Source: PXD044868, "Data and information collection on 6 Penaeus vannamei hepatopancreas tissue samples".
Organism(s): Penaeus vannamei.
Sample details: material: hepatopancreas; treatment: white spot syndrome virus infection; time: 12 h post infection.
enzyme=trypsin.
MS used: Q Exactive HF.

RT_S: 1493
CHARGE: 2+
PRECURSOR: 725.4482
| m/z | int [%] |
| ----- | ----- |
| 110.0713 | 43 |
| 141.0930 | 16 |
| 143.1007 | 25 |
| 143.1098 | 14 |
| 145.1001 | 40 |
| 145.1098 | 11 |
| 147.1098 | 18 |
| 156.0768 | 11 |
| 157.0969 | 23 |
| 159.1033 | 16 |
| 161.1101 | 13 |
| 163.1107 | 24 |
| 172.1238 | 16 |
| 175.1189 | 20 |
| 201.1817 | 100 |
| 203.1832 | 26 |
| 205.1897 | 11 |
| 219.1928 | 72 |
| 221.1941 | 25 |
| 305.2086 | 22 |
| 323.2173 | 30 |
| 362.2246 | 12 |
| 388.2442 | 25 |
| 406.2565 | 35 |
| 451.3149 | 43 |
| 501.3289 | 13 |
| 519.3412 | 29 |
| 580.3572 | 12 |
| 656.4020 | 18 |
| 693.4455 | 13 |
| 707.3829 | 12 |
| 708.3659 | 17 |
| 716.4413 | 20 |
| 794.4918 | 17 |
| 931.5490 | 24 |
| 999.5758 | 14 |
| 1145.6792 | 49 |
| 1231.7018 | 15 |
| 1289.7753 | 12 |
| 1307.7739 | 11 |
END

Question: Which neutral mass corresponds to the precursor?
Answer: 1448.882 Da [(m/z − 1.00728) × 2].

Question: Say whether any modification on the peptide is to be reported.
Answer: Yes, an iTRAQ 8-plex tag on the N-terminus and an iTRAQ 8-plex tag on K7.

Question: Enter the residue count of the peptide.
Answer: Length: 7 residues.

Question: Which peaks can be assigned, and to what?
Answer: 110.07 [imm H], 406.26 [b1], 451.31 [y1], 501.33 [b2-H2O], 519.34 [b2], 580.36 [y2], 656.40 [b3], 693.45 [y3], 716.44 [parent-H2O^2+], 794.49 [y4], 931.55 [y5], 999.58 [b6]

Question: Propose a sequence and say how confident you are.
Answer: [+304.2054]-TIHTLEK[+304.2054] [0.99]

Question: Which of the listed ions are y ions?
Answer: y1, y2, y3, y4 and y5.

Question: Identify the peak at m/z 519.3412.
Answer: The identity of the m/z 519.3412 peak is b2: the first 2 residues (TI), charge 1+.

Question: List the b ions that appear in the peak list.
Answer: b1, b2, b3 and b6.